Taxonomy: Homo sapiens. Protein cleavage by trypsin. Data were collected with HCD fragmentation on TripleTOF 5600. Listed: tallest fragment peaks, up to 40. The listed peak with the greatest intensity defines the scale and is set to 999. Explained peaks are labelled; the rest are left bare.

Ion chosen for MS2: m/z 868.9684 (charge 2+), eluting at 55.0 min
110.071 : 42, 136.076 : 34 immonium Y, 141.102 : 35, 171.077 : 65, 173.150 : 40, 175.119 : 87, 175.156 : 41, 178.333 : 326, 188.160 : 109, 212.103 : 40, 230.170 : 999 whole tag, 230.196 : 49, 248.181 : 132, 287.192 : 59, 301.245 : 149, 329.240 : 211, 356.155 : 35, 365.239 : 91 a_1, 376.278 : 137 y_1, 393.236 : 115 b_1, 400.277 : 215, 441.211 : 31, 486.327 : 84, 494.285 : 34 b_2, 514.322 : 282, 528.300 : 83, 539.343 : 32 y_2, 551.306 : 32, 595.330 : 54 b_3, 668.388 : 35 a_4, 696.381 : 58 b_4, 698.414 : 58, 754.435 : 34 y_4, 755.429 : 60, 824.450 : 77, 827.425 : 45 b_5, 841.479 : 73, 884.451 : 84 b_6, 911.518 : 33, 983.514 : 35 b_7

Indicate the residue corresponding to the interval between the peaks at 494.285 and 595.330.
Taking the difference yields 101.045, in agreement with threonine (T), residue mass 101.048.

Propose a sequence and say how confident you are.
[TMT6plex]-YTTTMGVNTYK[TMT6plex]
Posterior probability: 0.99

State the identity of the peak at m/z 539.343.
m/z 539.343, ion y_2, the last 2 residues (YK), charge 1+.

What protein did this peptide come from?
Complement C1r subcomponent (C1R, P00736), residues 389 to 399.

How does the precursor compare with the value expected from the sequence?
The error is +0.1 ppm relative to the theoretical m/z of 868.9683.

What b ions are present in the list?
b1, b2, b3, b4, b5, b6 and b7.